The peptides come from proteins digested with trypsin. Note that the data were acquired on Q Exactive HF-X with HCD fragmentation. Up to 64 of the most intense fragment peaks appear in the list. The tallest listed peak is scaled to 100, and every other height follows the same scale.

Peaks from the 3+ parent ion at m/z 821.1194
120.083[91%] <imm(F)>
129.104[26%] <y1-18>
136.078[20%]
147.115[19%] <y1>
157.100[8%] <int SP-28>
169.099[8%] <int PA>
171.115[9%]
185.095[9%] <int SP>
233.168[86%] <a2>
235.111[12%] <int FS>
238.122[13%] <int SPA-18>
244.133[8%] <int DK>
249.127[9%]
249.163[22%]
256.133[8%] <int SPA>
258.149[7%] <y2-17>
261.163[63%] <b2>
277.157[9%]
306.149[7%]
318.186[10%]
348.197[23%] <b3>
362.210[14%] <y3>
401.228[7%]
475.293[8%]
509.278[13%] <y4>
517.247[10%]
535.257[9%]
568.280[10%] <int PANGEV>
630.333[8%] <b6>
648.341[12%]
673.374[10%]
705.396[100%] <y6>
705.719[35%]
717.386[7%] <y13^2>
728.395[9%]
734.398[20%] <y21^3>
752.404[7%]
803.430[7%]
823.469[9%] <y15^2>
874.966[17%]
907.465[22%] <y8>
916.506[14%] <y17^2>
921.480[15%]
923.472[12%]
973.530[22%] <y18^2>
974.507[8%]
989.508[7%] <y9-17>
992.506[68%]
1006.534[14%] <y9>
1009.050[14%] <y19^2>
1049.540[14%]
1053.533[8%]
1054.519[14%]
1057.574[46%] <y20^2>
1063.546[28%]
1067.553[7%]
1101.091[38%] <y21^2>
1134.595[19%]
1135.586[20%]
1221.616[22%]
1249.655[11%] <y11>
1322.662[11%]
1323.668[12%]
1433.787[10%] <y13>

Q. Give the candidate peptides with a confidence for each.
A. {"LFSPANGEVIAIDKVSDPVFSQK": "almost certain"}